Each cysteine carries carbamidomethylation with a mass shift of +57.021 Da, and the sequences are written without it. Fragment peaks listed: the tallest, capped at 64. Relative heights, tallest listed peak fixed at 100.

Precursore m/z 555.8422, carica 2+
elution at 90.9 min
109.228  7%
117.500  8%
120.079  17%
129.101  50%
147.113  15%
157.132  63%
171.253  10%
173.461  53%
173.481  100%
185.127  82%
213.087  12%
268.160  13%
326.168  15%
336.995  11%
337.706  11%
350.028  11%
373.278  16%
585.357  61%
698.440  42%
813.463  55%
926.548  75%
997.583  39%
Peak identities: 147.113 y1 +K | 373.278 y3 +LI | 585.357 y5 +PD | 698.440 y6 +L | 813.463 y7 +D | 926.548 y8 +L | 997.583 y9 +A | 185.127 b2 +LA | 129.101 y1-18 | 157.132 a2 | 213.087 int(PD) | 326.168 int(DLP)
Likeliest peptide: LALDLPDLIK
Confidence: 0.99
PTMs: none | Calculated monoisotopic mass: 1109.6696 Da | Error: +0.2 ppm | Explained intensity: 68% | Cleavages seen: 7 of 9 | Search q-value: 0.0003 | Source protein: Poly(ADP-ribose) glycohydrolase-like protein (ROHU_021535, A0A498N0P8) | Precursor neutral mass: 1109.670 Da

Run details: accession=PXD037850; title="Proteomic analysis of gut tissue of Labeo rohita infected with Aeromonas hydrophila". This sample is of Labeo rohita origin. Recorded for this sample: material: intestine tissue; treatment: vehicle (PBS injection); time: 48 hours post infection. Digest: trypsin. Data were collected with HCD fragmentation on Orbitrap Fusion.